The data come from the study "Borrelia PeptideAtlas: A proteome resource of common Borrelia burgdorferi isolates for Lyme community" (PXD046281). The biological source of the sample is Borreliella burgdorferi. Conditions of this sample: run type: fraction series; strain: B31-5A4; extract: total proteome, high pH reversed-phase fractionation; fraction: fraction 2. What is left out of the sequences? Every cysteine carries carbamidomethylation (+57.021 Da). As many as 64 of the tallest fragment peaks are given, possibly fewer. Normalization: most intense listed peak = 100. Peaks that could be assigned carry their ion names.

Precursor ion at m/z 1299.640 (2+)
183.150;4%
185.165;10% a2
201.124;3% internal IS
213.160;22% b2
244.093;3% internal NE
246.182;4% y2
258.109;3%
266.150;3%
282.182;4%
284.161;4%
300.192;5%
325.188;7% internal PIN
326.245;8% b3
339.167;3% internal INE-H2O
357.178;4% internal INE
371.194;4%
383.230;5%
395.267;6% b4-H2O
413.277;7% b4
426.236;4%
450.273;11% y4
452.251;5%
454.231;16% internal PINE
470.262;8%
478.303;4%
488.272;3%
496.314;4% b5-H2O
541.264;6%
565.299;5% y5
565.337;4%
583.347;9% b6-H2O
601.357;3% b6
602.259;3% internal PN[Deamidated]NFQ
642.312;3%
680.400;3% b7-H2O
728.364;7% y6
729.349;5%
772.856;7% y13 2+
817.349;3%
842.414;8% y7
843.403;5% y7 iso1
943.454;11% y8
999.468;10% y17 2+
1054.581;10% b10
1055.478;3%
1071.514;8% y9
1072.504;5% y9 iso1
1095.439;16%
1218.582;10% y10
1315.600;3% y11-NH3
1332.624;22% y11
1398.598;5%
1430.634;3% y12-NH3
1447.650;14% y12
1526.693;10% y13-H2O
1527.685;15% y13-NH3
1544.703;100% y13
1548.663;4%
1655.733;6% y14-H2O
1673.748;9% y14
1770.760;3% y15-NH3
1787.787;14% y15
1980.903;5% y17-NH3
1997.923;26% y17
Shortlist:
- VIISTSPINEPN[Deamidated]NFQTNYDGFVK	95%
- VIISTSPINEPNN[Deamidated]FQTNYDGFVK	5%
Too few site-determining ions to place the modification firmly.
Modified residues: deamidation on N12
Elemental formula: C117H176N28O39
Calculated mass: 2597.2649 Da
Explained intensity: 81%
Backbone bonds with an ion: 17 of 22
Order not fixed by the main ion series: V1-I2, T5-S6, P7-I8, G20-F21, V22-K23